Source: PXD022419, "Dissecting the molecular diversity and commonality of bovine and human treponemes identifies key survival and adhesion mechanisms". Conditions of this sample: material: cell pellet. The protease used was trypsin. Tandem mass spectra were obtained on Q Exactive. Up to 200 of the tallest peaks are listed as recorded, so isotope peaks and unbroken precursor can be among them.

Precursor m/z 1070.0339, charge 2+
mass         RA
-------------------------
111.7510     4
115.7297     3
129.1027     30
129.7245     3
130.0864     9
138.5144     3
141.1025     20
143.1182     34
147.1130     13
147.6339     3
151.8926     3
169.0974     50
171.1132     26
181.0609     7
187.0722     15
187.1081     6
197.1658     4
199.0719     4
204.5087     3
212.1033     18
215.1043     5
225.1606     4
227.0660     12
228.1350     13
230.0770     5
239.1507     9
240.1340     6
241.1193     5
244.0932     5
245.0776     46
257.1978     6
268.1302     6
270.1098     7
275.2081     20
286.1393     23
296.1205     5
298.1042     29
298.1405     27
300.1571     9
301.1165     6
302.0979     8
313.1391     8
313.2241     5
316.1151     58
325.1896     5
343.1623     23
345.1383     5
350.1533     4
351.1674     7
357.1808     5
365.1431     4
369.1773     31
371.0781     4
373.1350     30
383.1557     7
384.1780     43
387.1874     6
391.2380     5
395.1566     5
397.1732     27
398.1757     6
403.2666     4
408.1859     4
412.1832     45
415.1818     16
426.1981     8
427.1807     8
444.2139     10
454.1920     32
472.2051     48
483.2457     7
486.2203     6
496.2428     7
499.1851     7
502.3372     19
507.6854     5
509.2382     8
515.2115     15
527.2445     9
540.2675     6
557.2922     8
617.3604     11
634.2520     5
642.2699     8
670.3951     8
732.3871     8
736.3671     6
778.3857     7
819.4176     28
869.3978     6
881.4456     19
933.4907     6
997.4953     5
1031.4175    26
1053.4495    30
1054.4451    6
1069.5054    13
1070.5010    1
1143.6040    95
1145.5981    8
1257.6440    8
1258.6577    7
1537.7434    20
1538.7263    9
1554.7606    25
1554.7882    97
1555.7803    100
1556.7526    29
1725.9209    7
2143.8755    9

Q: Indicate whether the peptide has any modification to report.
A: No, there is none to report.

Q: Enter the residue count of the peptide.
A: Number of residues: 20.

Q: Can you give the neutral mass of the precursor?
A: The calculation (m/z − 1.00728) × 2 returns 2138.053 Da.

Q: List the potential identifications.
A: EDAVGIPAENPNLSDDVQKK [very high]

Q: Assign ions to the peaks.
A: 147.11 [y1] | 275.21 [y2] | 403.27 [y3] | 502.34 [y4] | 617.36 [y5] | 732.39 [y6] | 819.42 [y7] | 1143.60 [y10] | 1257.64 [y11] | 1554.79 [y14] | 245.08 [b2] | 316.12 [b3] | 415.18 [b4] | 472.21 [b5] | 129.10 [y1-H2O] | 130.09 [y1-NH3] | 257.20 [y2-H2O] | 1537.74 [y14-NH3] | 227.07 [b2-H2O] | 298.10 [b3-H2O] | 397.17 [b4-H2O] | 454.19 [b5-H2O] | 387.19 [a4] | 228.14 [internal AVG] | 286.14 [internal DAV] | 298.14 [internal PAE] | 325.19 [internal PNL] | 343.16 [internal DVQ] | 412.18 [internal PAEN] | 509.24 [internal PAENP] | 527.24 [internal PNLSD] | 642.27 [internal PNLSDD] | 398.18 [b4-H2O isotope] | 1258.66 [y11 isotope] | 1555.78 [y14 isotope]

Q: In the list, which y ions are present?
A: y1, y2, y3, y4, y5, y6, y7, y10, y11 and y14.

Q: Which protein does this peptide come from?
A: ABC transporter substrate-binding protein PnrA-like domain-containing protein (HMPREF9195_00118, A0AA87THL6, Treponema medium), residues 320 to 339.

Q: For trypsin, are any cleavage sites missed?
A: 1, C-terminal to K19.

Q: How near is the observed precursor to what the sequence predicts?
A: The computed m/z is 1070.0318; the error is therefore +1.9 ppm.